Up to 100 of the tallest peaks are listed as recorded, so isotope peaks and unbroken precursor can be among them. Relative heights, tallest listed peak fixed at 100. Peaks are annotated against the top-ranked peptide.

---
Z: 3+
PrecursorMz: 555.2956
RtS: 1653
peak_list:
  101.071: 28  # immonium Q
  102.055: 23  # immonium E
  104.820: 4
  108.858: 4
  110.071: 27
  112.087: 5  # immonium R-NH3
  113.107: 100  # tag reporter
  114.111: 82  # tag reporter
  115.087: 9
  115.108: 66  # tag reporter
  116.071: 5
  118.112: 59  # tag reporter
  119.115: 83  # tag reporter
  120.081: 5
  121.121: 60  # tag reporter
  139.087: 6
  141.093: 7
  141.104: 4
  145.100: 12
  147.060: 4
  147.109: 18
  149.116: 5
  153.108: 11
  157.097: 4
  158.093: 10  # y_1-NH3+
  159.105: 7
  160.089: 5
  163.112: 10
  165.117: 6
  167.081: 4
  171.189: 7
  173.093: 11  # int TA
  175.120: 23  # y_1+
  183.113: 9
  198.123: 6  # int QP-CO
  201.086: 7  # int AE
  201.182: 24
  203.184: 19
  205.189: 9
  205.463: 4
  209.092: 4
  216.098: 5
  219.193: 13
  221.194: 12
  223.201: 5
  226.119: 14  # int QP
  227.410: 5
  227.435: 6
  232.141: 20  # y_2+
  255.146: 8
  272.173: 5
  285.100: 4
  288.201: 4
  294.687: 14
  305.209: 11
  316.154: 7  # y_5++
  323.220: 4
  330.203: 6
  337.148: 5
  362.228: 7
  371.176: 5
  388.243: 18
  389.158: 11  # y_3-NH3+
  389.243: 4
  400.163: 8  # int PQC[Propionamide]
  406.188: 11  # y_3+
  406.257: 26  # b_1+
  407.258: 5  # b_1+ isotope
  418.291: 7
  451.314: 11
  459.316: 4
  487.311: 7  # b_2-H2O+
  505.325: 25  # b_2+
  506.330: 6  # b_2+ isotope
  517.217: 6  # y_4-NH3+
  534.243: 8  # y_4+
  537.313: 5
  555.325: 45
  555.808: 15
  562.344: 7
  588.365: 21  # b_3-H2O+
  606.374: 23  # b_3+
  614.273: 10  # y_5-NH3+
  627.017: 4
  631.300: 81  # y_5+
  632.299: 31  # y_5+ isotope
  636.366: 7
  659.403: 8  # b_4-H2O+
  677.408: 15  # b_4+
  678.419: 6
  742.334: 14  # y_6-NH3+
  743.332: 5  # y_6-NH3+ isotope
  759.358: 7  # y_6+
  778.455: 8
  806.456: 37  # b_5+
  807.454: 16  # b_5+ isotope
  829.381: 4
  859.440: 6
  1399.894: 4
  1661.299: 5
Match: [iTRAQ8plex]-TVTAEVQPQC[Propionamide]GR
Probability correct: 0.90
Formula: C62[13C]7H118N21[15N]O23S; Monoisotopic mass: 1662.8666 Da; Share of listed intensity explained: 66%; Backbone bonds with an ion: 11 of 11; Protein: procollagen-proline 3-dioxygenase (P3H1, A0A452DXU4); Position in protein: 636-647; Measured neutral mass: 1662.865 Da; Order not fixed by the main ion series: none

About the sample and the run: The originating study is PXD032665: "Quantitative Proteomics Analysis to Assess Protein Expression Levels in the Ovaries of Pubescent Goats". The sample comes from Capra hircus. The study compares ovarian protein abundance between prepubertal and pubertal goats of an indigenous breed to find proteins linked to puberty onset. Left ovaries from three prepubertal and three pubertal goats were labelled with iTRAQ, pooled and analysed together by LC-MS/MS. Experimental condition: strain: Anhui white goat; material: ovary; itraq mix: prepubertal and pubertal ovaries. The peptides result from digestion with trypsin. The mass spectrometer used for acquisition was Q Exactive HF.